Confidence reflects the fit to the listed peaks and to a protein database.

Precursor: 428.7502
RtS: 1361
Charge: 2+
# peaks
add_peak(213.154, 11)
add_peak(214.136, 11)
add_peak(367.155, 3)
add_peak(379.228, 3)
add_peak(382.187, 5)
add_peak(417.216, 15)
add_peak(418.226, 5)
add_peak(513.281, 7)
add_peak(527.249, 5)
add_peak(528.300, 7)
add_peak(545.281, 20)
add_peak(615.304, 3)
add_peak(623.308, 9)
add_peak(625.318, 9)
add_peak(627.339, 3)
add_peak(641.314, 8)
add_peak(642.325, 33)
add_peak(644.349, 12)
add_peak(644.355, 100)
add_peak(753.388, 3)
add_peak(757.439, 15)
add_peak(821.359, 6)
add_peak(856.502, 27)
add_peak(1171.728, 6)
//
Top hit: VIVQQNR
ID confidence: 0.90
PTMs: none
Molecular formula: C36H65N13O11
Monoisotopic mass: 855.4926 Da
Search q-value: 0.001
Order not shown by the fragments: Q5-R7
Marked peaks:
m/z 417.216: y3
m/z 545.281: y4
m/z 644.349: y5
m/z 757.439: y6
m/z 856.502: parent

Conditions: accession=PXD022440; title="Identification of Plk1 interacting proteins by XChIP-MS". Sample from Xenopus laevis. Sample conditions: material: chromatin immunoprecipitate from sperm nuclei replicated in egg extract; extract: formaldehyde cross-linked chromatin immunoprecipitation, in-gel tryptic digest. The proteins underwent trypsin digestion. The experiment used TripleTOF 4600 as its mass spectrometer.